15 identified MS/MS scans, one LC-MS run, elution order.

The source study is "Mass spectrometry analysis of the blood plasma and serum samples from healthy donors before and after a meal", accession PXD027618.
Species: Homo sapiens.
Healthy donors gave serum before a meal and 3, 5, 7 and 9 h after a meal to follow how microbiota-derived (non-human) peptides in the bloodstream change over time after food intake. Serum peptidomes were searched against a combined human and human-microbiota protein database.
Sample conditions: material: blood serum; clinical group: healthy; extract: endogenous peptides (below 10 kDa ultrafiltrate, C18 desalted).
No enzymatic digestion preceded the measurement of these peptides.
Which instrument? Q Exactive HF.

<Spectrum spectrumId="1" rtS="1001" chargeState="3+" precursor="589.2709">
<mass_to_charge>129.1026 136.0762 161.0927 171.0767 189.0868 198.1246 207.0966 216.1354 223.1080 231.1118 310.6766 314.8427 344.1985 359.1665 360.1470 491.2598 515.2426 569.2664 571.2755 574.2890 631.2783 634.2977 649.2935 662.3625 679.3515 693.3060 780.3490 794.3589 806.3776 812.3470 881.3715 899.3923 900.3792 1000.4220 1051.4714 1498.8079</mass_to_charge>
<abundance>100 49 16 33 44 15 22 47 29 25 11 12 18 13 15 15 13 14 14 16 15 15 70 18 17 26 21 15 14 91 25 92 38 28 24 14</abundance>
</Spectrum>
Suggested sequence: SKQFTSSTSYNRGDST
Estimated probability: 99%
Alternative assignments: none found
Modifications: none; Precursor error: -0.3 ppm; Explained intensity: 56%
What each peak is:
136.0762	immonium Y
189.0868	y2-H2O
198.1246	b2-H2O
207.0966	y2
216.1354	b2
344.1985	b3
491.2598	b4
574.2890	b5-H2O
631.2783	y6-H2O
649.2935	y6
679.3515	b6
780.3490	b14++
812.3470	y7
881.3715	y8-H2O
899.3923	y8
1000.4220	y9

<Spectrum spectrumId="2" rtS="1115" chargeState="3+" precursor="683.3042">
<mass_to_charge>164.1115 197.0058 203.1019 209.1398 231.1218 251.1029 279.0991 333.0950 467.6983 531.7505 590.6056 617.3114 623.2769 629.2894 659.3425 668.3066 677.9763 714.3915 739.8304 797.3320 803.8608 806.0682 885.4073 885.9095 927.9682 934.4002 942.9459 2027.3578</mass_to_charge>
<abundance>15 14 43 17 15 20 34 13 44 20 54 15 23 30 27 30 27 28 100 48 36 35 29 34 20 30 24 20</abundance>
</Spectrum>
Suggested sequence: YDYKGETEKHESQRDY
Estimated probability: 90%
Alternative assignments: none found
Modifications: none; Precursor error: -0.6 ppm; Explained intensity: 57%
What each peak is:
251.1029	a2
279.0991	b2
467.6983	y7++
531.7505	y8++
590.6056	y14+++
668.3066	y5
739.8304	y12++
797.3320	y6
803.8608	y13++
885.4073	y14++
885.9095	y14++ iso1
934.4002	y7

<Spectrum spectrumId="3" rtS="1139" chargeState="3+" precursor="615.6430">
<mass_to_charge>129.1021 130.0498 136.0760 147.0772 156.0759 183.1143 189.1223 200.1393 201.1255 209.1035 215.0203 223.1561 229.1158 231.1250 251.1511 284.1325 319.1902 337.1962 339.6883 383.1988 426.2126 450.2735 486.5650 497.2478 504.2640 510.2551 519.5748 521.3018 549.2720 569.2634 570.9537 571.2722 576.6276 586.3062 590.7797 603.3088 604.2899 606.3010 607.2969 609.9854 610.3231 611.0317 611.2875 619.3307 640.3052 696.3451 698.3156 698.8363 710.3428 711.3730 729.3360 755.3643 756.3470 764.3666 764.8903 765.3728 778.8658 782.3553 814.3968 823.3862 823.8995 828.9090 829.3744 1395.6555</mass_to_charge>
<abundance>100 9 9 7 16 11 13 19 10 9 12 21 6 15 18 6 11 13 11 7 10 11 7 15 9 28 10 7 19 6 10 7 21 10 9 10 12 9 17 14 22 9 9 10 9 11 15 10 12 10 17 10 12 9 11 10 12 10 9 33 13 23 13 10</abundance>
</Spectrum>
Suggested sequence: AKHIAEDADRKYEEVA
Estimated probability: 90%
Alternative assignments: none found
Modifications: none; Precursor error: +0.4 ppm; Explained intensity: 24%
What each peak is:
136.0760	immonium Y
183.1143	b2-NH3
189.1223	y2
200.1393	b2
319.1902	b3-H2O
337.1962	b3
383.1988	b7++
450.2735	b4
698.3156	y12++
755.3643	b13-H2O++
764.3666	b13++
765.3728	b7
814.3968	y14-H2O++
823.3862	y14++
828.9090	b14++
1395.6555	y12

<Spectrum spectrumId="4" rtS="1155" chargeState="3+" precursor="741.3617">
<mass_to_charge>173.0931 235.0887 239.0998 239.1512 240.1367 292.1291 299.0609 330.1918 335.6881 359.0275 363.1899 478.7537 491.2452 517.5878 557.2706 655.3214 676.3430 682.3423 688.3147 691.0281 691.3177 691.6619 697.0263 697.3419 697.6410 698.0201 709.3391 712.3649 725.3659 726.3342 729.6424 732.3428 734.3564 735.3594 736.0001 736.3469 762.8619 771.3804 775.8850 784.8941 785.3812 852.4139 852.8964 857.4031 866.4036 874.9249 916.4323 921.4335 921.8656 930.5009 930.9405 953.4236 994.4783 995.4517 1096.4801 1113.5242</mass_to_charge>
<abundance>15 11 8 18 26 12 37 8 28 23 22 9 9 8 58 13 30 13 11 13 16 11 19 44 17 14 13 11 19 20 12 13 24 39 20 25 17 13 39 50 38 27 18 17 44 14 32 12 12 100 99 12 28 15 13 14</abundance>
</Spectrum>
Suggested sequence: RLREDENAEPVGTTYQKTD
Estimated probability: 90%
Alternative assignments: none found
Modifications: none; Precursor error: +1.0 ppm; Explained intensity: 36%
What each peak is:
173.0931	y3-H2O++
235.0887	y2
335.6881	b5++
363.1899	y3
491.2452	y4
557.2706	b9++
655.3214	b11++
725.3659	b13-H2O++
734.3564	b13++
735.3594	prec-H2O+++
775.8850	b14-H2O++
784.8941	b14++
857.4031	b15-H2O++
866.4036	b15++
921.4335	b16-H2O++
994.4783	b17++
995.4517	y9-NH3
1096.4801	b9-NH3
1113.5242	b9

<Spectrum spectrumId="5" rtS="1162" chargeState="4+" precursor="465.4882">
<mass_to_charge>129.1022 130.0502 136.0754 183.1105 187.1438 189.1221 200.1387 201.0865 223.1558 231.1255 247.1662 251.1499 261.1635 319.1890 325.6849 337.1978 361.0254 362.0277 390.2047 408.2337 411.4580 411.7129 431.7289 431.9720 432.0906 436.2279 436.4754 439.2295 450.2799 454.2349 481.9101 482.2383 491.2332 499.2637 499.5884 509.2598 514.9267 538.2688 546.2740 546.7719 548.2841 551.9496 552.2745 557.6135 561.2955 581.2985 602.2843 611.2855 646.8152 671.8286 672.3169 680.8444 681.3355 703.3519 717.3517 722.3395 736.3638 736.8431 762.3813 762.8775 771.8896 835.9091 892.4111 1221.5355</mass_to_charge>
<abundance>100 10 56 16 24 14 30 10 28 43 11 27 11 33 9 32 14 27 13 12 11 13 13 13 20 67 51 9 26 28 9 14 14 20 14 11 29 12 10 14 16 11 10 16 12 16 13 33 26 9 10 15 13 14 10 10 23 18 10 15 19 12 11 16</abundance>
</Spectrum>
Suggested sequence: AKHIAEEADRKYEEVA
Estimated probability: 99%
Alternative assignments: none found
Modifications: none; Precursor error: +0.9 ppm; Explained intensity: 25%
What each peak is:
136.0754	immonium Y
183.1105	b2-NH3
189.1221	y2
200.1387	b2
261.1635	b5++
319.1890	b3-H2O
325.6849	b6++
337.1978	b3
390.2047	b7++
439.2295	y7-NH3++
450.2799	b4
552.2745	b10-H2O++
557.6135	b14+++
561.2955	b10++
762.3813	b7-NH3
762.8775	b13-NH3++
835.9091	b14++

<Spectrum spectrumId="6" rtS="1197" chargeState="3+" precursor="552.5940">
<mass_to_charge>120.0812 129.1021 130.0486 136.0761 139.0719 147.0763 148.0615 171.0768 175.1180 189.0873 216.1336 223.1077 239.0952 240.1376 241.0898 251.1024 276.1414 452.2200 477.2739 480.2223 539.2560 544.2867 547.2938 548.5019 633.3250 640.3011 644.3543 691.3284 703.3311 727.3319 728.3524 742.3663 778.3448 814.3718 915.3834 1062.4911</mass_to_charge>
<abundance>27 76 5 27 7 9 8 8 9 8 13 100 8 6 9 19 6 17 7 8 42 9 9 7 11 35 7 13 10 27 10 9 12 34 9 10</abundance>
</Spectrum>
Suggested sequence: SYSKQFTSSTSYNR
Estimated probability: 99%
Alternative assignments: none found
Modifications: none; Precursor error: +0.9 ppm; Explained intensity: 61%
What each peak is:
120.0812	immonium F
136.0761	immonium Y
171.0768	int TS-H2O
175.1180	y1
189.0873	int TS
216.1336	int SK
223.1077	a2
251.1024	b2
452.2200	y3
539.2560	y4
640.3011	y5
703.3311	y12++
727.3319	y6
814.3718	y7
1062.4911	y9

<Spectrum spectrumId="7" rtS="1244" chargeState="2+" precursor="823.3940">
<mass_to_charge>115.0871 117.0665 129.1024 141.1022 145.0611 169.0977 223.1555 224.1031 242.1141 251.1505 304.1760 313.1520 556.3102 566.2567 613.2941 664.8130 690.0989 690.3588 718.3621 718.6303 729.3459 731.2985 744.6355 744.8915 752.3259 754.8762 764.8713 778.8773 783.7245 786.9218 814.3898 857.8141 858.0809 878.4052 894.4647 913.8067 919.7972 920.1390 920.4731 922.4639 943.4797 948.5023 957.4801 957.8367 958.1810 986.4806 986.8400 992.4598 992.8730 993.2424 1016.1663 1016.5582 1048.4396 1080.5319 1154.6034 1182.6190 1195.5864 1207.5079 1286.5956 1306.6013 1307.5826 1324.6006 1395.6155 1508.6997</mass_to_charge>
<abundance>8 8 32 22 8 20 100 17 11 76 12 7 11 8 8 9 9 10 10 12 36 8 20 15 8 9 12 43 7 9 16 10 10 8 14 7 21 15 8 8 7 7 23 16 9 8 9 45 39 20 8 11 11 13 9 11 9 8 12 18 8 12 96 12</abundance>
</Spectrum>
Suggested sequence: HIAEDADRKYEEVA
Estimated probability: 99%
Alternative assignments: none found
Modifications: none; Precursor error: -0.6 ppm; Explained intensity: 48%
What each peak is:
223.1555	a2
251.1505	b2
304.1760	b3-H2O
566.2567	b5
664.8130	b11++
729.3459	b12++
752.3259	b7
754.8762	y13++
778.8773	b13++
814.3898	prec-H2O++
894.4647	y7
992.4598	y8-NH3
1080.5319	y9
1306.6013	y11-H2O
1307.5826	y11-NH3
1324.6006	y11
1395.6155	y12
1508.6997	y13

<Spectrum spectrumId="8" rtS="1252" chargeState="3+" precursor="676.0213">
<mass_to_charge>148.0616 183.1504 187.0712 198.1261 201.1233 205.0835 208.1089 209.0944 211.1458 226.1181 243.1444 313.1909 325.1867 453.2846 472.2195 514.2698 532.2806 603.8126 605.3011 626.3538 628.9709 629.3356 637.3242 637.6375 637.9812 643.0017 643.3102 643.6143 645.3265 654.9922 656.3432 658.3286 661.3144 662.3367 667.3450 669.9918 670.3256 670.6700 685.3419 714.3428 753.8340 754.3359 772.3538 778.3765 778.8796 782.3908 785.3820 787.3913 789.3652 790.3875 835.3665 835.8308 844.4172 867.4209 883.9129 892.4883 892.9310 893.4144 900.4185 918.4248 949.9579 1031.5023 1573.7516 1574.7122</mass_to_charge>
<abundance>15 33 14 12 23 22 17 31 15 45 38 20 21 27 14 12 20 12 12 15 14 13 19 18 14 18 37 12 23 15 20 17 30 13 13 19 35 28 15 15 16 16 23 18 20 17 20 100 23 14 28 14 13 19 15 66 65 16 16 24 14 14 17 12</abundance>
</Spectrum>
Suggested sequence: KNPLPSKETIEQEKQAGE
Estimated probability: 99%
Alternative assignments: none found
Modifications: none; Precursor error: +2.1 ppm; Explained intensity: 38%
What each peak is:
148.0616	y1
187.0712	y2-H2O
205.0835	y2
226.1181	b2-NH3
243.1444	b2
325.1867	int NPL
453.2846	b4
514.2698	y5-H2O
532.2806	y5
643.3102	y6-H2O
661.3144	y6
772.3538	y7-NH3
778.3765	y14-H2O++
778.8796	y14-NH3++
787.3913	y14++
789.3652	y7
900.4185	y8-H2O
918.4248	y8
1031.5023	y9
1573.7516	y14

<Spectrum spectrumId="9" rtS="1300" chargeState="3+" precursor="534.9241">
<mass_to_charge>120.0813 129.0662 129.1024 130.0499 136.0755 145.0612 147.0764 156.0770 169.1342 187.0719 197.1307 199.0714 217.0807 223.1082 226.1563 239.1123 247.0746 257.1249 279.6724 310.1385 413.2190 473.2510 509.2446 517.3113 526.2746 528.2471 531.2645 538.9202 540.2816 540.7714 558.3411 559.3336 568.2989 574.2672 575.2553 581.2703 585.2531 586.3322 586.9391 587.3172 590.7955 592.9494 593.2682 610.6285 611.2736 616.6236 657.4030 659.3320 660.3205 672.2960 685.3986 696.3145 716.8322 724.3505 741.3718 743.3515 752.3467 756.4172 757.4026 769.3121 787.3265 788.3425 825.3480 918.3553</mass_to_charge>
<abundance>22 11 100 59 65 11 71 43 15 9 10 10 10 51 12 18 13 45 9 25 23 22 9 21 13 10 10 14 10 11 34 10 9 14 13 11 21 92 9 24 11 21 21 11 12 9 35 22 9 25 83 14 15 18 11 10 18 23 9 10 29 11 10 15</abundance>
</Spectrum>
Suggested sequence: GRTTGIVMDSGDGVTH
Estimated probability: 99%
Alternative assignments: none found
Modifications: none; Precursor error: +2.3 ppm; Explained intensity: 37%
What each peak is:
129.0662	y2++
156.0770	y1
239.1123	y2-H2O
257.1249	y2
413.2190	y4
473.2510	b5
528.2471	y5
558.3411	a6
585.2531	y6
586.3322	b6
657.4030	a7
672.2960	y7
685.3986	b7
724.3505	b15++
769.3121	y8-H2O
787.3265	y8
918.3553	y9

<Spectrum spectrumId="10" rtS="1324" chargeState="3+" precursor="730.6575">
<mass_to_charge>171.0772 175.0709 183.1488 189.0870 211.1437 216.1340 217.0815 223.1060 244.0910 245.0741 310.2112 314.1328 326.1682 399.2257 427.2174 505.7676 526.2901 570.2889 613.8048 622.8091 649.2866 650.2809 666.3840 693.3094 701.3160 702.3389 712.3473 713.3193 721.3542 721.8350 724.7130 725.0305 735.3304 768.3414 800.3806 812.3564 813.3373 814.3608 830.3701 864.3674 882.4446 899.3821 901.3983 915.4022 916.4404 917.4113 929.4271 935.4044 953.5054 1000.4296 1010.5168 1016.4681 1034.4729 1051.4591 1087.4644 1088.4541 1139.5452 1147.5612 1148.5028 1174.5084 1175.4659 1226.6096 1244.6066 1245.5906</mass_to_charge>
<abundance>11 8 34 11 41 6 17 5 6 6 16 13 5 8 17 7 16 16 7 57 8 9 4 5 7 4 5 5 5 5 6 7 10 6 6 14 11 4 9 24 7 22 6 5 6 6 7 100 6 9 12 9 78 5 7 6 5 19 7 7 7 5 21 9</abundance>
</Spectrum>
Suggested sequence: SSSYSKQFTSSTSYNRGDST
Estimated probability: 90%
Alternative assignments: none found
Modifications: none; Precursor error: -0.1 ppm; Explained intensity: 13%
What each peak is:
175.0709	b2
189.0870	y2-H2O
244.0910	b3-H2O
649.2866	y6
768.3414	b7
812.3564	y7
899.3821	y8
1000.4296	y9
1016.4681	b9
1087.4644	y10
1174.5084	y11

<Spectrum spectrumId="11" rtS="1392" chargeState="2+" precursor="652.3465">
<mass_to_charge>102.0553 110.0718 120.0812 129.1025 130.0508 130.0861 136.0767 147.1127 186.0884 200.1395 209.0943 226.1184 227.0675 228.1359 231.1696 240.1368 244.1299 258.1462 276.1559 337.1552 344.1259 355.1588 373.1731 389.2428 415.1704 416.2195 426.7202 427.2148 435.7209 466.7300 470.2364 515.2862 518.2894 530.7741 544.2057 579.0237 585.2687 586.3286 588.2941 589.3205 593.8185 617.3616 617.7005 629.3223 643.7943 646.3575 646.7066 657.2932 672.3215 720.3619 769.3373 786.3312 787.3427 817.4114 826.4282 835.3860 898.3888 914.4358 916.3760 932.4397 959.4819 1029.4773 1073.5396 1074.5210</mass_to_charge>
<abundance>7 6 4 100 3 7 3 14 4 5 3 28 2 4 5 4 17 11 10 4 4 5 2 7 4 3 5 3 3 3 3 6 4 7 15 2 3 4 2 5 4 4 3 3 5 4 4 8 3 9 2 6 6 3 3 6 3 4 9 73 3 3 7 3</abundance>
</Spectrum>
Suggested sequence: SAKEVANSTANLV
Estimated probability: 90%
Alternative assignments: none found
Modifications: none; Precursor error: +0.4 ppm; Explained intensity: 8%
What each peak is:
102.0553	immonium E
231.1696	y2
416.2195	b4
435.7209	b9-H2O++
515.2862	b5
586.3286	b6
593.8185	b12++
959.4819	b10
1073.5396	b11

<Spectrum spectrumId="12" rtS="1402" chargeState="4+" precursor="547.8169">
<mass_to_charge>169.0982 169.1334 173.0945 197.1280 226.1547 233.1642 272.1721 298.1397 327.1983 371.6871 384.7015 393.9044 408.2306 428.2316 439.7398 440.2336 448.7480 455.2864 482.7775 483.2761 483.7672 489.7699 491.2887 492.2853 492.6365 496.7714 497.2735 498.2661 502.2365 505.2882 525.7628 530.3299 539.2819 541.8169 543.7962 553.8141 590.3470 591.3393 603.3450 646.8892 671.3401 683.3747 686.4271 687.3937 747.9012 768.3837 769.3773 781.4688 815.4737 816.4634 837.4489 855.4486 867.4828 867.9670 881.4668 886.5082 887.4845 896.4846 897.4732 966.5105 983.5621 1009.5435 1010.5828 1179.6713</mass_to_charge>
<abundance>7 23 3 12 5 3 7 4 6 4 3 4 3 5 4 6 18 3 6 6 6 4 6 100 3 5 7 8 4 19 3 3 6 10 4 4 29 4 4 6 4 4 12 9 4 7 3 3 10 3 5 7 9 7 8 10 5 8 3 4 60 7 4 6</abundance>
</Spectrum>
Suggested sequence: KPTKPAASDLPVPAEGVRNIK
Estimated probability: 99%
Alternative assignments: none found
Modifications: none; Precursor error: +0.4 ppm; Explained intensity: 70%
What each peak is:
169.0982	int PA
169.1334	int PV-CO
197.1280	int PV
226.1547	b2
298.1397	int PAE
327.1983	b3
393.9044	y11+++
439.7398	b9-H2O++
440.2336	b9-NH3++
448.7480	b9++
483.2761	y9-H2O++
483.7672	y9-NH3++
492.2853	y9++
496.7714	b10-NH3++
505.2882	b10++
541.8169	y10++
553.8141	b11++
590.3470	y11++
603.3450	b12++
646.8892	y12++
686.4271	y6
687.3937	b14++
815.4737	y7
867.4828	y17++
886.5082	y8
896.4846	b9
983.5621	y9
1179.6713	y11

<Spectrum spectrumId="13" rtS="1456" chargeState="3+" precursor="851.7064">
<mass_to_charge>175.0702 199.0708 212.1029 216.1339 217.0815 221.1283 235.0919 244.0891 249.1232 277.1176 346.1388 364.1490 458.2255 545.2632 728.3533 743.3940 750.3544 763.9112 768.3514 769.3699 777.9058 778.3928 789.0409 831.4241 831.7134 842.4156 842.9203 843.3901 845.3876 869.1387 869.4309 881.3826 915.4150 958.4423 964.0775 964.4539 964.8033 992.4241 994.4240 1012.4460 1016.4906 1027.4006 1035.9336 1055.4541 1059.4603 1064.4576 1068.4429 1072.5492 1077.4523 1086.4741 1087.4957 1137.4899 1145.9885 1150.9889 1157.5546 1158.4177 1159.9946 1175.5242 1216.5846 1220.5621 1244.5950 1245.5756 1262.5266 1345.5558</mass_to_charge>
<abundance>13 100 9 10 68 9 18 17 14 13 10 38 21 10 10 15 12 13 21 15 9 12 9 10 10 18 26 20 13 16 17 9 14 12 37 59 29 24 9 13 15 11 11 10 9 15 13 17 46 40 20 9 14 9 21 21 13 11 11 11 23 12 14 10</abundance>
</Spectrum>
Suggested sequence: SSSYSKQFTSSTSYNRGDSTFES
Estimated probability: 90%
Alternative assignments: none found
Modifications: none; Precursor error: +1.4 ppm; Explained intensity: 34%
What each peak is:
175.0702	b2
217.0815	y2-H2O
235.0919	y2
244.0891	b3-H2O
364.1490	y3-H2O
750.3544	b7-H2O
768.3514	b7
915.4150	b8
992.4241	b18++
994.4240	y9-H2O
1012.4460	y9
1035.9336	b19++
1077.4523	b20-H2O++
1086.4741	b20++
1137.4899	y20-H2O++
1150.9889	b21-H2O++
1159.9946	b21++
1262.5266	y11
1345.5558	y12-H2O

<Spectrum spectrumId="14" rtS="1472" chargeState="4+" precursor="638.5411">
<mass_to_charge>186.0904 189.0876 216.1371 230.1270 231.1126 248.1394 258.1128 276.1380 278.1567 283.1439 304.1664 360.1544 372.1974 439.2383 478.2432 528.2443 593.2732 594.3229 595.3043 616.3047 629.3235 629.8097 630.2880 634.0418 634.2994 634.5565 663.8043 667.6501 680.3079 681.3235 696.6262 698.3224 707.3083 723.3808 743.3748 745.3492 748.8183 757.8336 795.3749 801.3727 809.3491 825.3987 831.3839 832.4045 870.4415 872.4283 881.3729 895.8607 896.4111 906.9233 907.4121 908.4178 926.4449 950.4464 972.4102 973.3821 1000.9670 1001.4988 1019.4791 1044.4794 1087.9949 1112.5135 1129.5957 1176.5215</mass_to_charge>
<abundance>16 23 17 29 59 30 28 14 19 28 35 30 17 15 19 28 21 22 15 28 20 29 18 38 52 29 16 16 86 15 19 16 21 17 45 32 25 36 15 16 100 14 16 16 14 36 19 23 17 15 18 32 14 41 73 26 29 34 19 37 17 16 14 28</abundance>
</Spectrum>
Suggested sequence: QFTSSTSYNRGDSTFESKSYKM
Estimated probability: 99%
Alternative assignments: none found
Modifications: none; Precursor error: +0.8 ppm; Explained intensity: 38%
What each peak is:
248.1394	a2
276.1380	b2
278.1567	y2
360.1544	b3-NH3
372.1974	y6++
528.2443	y4
634.0418	prec-H2O++++
634.2994	prec-NH3++++
663.8043	b12-H2O++
667.6501	y17+++
681.3235	y12-H2O++
707.3083	b13-H2O++
743.3748	y6
757.8336	b14-H2O++
801.3727	b21+++
825.3987	y14++
831.3839	b15-H2O++
872.4283	y7
906.9233	y15++
950.4464	y16++
1000.9670	y17++
1001.4988	y8-H2O
1019.4791	y8
1044.4794	y18++
1087.9949	y19++

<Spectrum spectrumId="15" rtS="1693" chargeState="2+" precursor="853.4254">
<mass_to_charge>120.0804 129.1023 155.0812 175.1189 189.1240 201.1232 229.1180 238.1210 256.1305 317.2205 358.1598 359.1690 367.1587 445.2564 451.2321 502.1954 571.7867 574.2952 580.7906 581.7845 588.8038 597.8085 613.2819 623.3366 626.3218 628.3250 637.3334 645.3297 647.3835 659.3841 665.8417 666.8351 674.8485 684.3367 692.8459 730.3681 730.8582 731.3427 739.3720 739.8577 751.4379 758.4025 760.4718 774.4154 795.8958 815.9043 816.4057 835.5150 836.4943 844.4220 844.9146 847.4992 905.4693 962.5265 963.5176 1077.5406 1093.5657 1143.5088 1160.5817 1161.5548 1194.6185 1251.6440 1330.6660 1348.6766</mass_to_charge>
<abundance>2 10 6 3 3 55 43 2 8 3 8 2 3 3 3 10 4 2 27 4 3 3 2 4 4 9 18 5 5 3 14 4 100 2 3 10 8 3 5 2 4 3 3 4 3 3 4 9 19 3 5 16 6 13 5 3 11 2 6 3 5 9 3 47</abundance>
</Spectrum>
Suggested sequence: DLEPGTMDSIRSSKLG
Estimated probability: 99%
Alternative assignments: none found
Modifications: none; Precursor error: +0.6 ppm; Explained intensity: 70%
What each peak is:
155.0812	int PG
189.1240	y2
201.1232	a2
229.1180	b2
238.1210	int PGT-H2O
256.1305	int PGT
317.2205	y3
358.1598	b3
502.1954	int PGTMD
588.8038	y11-H2O++
597.8085	y11++
613.2819	b6
626.3218	y12++
647.3835	y6
665.8417	y13-H2O++
674.8485	y13++
730.3681	y14-H2O++
730.8582	y14-NH3++
739.3720	y14++
760.4718	y7
795.8958	y15++
815.9043	b15++
816.4057	b15++ iso1
844.4220	prec-H2O++
844.9146	prec-NH3++
847.4992	y8
962.5265	y9
1093.5657	y10
1194.6185	y11
1251.6440	y12
1330.6660	y13-H2O
1348.6766	y13